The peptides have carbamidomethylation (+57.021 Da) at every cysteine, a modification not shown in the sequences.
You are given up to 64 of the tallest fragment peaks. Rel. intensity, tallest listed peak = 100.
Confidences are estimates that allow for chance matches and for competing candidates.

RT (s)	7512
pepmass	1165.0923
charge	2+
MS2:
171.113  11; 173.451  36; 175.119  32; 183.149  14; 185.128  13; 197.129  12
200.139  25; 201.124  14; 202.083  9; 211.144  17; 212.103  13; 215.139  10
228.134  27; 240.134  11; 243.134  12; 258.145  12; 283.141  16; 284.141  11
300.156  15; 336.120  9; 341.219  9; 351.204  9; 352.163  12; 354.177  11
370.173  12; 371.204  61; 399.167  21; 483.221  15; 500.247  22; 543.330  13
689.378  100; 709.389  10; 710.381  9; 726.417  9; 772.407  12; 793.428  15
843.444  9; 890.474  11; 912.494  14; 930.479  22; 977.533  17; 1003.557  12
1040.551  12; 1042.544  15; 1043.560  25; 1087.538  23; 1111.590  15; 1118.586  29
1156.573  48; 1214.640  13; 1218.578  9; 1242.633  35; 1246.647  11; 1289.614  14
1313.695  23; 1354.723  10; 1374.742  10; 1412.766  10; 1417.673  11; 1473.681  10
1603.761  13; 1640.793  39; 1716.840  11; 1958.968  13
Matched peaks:
mz,ion
689.378,y7
371.204,b3
1156.573,precursor-NH3++
1640.793,b13
1242.633,b10
175.119,y1
228.134,internal GVA
1087.538,y10
500.247,b4
399.167,internal PWD
483.221,b4-NH3
1111.590,b9
1289.614,y12
912.494,b7
1214.640,a10
1958.968,y17
1603.761,y14
243.134,internal EI
1040.551,b8
171.113,internal VA
1417.673,y13
1716.840,y15
354.177,b3-NH3
284.141,internal PW
215.139,internal EI-CO
709.389,b6-NH3
1218.578,y11
726.417,b6
Best match: RVDEILWQAMPWDVMGGVAR (probable, 90%)
Modifications: none | Error: +8.3 ppm | Intensity explained: 54% | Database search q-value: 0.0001 | Source protein: Urocanate hydratase (hutU, D5RDU2) | Observed mass: 2328.170 Da

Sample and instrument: The sample was obtained from Fusobacterium nucleatum subsp. nucleatum ATCC 23726. Experimental condition: strain: ATCC 23726; material: cells; genome: NZ_CP028109.1. Enzyme used for proteolysis: trypsin. For these measurements the instrument was Orbitrap Fusion and fragmentation was done by HCD.